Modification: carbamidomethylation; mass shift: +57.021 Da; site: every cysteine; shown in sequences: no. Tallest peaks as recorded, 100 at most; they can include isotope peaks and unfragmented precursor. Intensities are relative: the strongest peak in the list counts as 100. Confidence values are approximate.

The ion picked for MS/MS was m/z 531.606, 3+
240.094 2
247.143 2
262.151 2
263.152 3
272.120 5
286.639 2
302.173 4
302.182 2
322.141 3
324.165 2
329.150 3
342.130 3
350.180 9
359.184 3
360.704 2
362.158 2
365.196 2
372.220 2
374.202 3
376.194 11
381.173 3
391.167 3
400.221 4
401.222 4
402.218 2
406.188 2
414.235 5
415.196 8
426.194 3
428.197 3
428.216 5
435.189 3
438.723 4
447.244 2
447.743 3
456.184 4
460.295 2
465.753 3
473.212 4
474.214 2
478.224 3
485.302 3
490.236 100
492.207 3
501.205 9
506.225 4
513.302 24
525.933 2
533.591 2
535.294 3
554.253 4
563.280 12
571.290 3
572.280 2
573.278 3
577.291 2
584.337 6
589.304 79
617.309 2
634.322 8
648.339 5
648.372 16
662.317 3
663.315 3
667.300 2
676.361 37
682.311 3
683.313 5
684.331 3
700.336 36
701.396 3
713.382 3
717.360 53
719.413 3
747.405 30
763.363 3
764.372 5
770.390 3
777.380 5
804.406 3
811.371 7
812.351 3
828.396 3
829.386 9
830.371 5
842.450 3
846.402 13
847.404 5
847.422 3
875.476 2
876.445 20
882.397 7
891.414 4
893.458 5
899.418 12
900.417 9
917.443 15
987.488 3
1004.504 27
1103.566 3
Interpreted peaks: 262.151 y2 +SR; 376.194 y3 +N; 490.236 y4 +N; 589.304 y5 +V; 717.360 y6 +Q; 359.184 y6²⁺; 846.402 y7 +E; 917.443 y8 +A; 414.235 b4; 513.302 b5 +V; 676.361 b6 +Y; 747.405 b7 +A; 374.202 b7²⁺; 876.445 b8 +E; 438.723 b8²⁺; 1004.504 b9 +Q; 1103.566 b10 +V; 473.212 y4-NH3; 571.290 y5-H2O; 572.280 y5-NH3; 286.639 y5-NH3²⁺; 700.336 y6-NH3; 350.180 y6-H2O²⁺; 828.396 y7-H2O; 829.386 y7-NH3; 415.196 y7-NH3²⁺; 899.418 y8-H2O; 667.300 y12-H2O²⁺; 365.196 b7-H2O²⁺; 987.488 b9-NH3; 648.372 a6; 525.933 precursor-NH3³⁺; 400.221 int(KGDV); 428.216 int(AEQV); 435.189 int(GDVY); 492.207 int(YAEQ); 474.214 y4-NH3 13C; 847.404 y7 13C; 900.417 y8-H2O 13C
Call: IKGDVYAEQVNNSR, 99%
Mods: none | Calculated mass: 1591.7954 Da | Matched intensity: 73% | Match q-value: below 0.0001

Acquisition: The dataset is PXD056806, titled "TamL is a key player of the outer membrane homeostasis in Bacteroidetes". The biological material was derived from Flavobacterium johnsoniae. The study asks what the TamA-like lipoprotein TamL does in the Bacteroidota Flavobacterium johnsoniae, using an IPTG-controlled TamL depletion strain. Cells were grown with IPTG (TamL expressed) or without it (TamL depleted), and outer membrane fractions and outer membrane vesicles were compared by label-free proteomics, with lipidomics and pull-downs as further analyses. The protease used was trypsin. Mass spectrometer: timsTOF Pro.